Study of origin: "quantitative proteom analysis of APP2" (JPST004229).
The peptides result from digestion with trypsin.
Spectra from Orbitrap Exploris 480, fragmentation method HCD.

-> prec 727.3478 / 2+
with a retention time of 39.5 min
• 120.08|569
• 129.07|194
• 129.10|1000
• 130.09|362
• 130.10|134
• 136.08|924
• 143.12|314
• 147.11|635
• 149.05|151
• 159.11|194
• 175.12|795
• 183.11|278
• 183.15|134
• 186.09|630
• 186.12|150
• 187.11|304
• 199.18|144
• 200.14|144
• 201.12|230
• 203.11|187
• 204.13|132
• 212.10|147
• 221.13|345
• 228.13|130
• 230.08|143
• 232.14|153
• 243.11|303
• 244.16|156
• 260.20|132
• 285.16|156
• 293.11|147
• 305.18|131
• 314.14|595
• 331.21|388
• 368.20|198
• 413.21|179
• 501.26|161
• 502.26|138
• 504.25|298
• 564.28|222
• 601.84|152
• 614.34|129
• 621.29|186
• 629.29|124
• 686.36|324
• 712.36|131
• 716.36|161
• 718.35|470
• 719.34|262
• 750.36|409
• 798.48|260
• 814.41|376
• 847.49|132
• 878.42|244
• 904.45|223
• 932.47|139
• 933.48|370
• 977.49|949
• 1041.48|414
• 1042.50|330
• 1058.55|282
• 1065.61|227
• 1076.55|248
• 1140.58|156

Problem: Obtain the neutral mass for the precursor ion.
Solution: The m/z less the proton mass (1.00728), all multiplied by 2, is 1452.681 Da.

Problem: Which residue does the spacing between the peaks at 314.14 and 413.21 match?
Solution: That is a gap of 99.07, so it matches valine (V) (residue mass 99.07).

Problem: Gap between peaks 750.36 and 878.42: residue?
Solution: Gap of 128.06 observed, consistent with residue mass 128.06 for glutamine (Q).

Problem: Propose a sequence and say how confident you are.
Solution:
1. AGGQVYQWEIM[Oxidation]R (prob. 99%)

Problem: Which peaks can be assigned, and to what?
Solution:
| m/z | ion |
|---|---|
| 136.08 | imm. Y |
| 175.12 | y1 |
| 186.09 | b3 |
| 314.14 | b4 |
| 718.35 | precursor-H2O++ |
| 1041.48 | y7 |
| 750.36 | y5 |
| 686.36 | y5-CH4SO |
| 243.11 | int(GGQ) |
| 1076.55 | y8-CH4SO |
| 878.42 | y6 |
| 564.28 | y4 |
| 129.07 | b2 |
| 413.21 | b5 |
| 285.16 | int(GQV) |

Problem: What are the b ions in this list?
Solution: b2, b3, b4 and b5.

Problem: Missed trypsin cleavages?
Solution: No missed sites.